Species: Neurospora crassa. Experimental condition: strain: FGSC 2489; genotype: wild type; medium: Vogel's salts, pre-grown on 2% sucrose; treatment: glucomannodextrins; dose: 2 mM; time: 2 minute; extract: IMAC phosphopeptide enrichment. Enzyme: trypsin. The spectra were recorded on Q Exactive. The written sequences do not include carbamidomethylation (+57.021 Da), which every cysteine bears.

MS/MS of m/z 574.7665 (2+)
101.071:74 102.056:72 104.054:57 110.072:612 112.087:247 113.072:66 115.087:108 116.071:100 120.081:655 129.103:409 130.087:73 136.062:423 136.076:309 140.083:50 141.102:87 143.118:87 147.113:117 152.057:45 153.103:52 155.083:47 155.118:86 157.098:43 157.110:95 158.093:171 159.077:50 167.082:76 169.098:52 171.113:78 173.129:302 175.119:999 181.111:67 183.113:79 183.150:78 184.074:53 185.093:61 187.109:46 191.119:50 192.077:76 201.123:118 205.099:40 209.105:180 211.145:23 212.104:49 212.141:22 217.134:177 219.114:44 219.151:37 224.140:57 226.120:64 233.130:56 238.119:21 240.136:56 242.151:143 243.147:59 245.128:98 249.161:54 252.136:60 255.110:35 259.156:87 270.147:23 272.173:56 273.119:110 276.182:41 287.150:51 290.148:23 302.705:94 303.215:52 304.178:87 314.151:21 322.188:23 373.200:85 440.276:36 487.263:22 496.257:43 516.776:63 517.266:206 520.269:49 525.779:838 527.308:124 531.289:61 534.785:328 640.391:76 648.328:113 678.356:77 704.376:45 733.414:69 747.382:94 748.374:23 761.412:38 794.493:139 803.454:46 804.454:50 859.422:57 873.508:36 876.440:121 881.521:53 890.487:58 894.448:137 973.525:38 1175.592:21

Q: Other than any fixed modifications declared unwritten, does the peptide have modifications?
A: Yes, the following: phosphorylation on S3.

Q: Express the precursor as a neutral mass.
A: 1147.518 Da, where the mass equals 2 times (m/z − 1.00728).

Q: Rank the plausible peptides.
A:
1. RFS[Phospho]FAGIDR (prob. 0.99)

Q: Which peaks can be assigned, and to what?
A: imm. R-NH3 (112.087), imm. F (120.081), y1-H2O (157.110), y1-NH3 (158.093), y1 (175.119), int(AGI) (242.151), y2-NH3 (273.119), a2 (276.182), b2-NH3 (287.150), y2 (290.148), b2 (304.178), b3-H3PO4 (373.200), b4-H3PO4 (520.269), precursor-H3PO4(2+) (525.779), y5 (531.289), b6-H3PO4 (648.328), y6 (678.356), y7-H3PO4 (747.382), b7-H3PO4 (761.412), b8-H3PO4 (876.440), y8-H3PO4 (894.448)

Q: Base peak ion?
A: m/z 175.119 = y1; the last residue (R), charge 1+.